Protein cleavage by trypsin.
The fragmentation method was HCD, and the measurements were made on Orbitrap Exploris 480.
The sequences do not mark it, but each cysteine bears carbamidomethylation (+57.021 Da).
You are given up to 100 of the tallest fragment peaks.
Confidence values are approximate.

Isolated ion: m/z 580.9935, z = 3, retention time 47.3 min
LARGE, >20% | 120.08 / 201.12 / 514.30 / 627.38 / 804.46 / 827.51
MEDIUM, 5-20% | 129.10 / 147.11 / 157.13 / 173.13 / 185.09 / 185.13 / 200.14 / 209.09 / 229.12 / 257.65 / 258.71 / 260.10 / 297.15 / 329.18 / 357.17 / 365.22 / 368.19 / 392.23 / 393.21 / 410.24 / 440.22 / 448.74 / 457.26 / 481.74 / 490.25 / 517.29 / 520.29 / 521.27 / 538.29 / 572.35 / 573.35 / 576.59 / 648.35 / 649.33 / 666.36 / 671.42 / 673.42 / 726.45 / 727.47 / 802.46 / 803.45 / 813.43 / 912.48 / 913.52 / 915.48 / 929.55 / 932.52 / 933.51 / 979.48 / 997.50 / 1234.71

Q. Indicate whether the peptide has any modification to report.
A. No, none to report.

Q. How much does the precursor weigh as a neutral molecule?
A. The neutral mass is 1739.959 Da, from (m/z − 1.00728) × 3.

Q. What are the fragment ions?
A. [(147.11, "y1 +K"), (514.30, "y5"), (257.65, "y5(2+)"), (627.38, "y6 +L"), (726.45, "y7 +V"), (827.51, "y8 +T"), (297.15, "b3 +QPA"), (410.24, "b4 +L"), (538.29, "b5 +Q"), (666.36, "b6 +Q"), (813.43, "b7 +F"), (129.10, "y1-H2O"), (200.14, "y2-H2O"), (201.12, "y2-NH3"), (329.18, "y3-NH3"), (209.09, "b2-NH3"), (392.23, "b4-H2O"), (393.21, "b4-NH3"), (520.29, "b5-H2O"), (521.27, "b5-NH3"), (648.35, "b6-H2O"), (649.33, "b6-NH3"), (997.50, "b9-H2O"), (157.13, "AL-CO internal"), (185.13, "AL internal"), (368.19, "PAQA internal"), (120.08, "Imm-F")]

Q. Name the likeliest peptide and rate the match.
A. QPALQQFTTVLPAQAK (secure, 99%)

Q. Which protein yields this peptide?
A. Dolichyl-diphosphooligosaccharide--protein glycosyltransferase subunit 1 (ribo-1, Q9GZH4), residues 257 to 272.

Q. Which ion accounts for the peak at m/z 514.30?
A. Peak at m/z 514.30, assigned y5: the last 5 residues (PAQAK), charge 1+.

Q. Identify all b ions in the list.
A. b3, b4, b5, b6 and b7.